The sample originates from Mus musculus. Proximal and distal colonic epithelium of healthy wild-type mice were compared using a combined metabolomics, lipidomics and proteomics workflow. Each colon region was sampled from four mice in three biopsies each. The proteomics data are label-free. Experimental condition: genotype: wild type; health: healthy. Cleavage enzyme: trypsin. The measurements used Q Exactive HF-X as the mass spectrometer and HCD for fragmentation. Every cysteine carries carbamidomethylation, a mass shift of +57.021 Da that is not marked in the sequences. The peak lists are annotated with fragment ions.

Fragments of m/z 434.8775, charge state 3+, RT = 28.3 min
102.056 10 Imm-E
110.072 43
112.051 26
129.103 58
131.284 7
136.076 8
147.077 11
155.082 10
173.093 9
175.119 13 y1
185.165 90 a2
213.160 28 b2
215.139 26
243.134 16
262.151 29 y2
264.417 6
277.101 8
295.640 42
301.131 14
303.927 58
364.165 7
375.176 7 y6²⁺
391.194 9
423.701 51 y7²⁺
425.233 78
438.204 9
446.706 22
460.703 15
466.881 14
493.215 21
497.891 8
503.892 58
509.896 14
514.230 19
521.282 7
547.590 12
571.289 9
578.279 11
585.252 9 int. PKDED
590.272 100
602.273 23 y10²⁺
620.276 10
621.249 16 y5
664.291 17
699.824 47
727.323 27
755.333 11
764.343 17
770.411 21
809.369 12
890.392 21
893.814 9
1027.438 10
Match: VIEDPKDEDSR
ID confidence: 0.99
Mass error: +0.6 ppm; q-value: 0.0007; From protein: tRNA (guanine(37)-N(1))-methyltransferase (Trmt5, Q9D0C4); Organism: Mus musculus; Measured neutral mass: 1301.611 Da; Residues the ladder does not order: E3-D4, D7-D9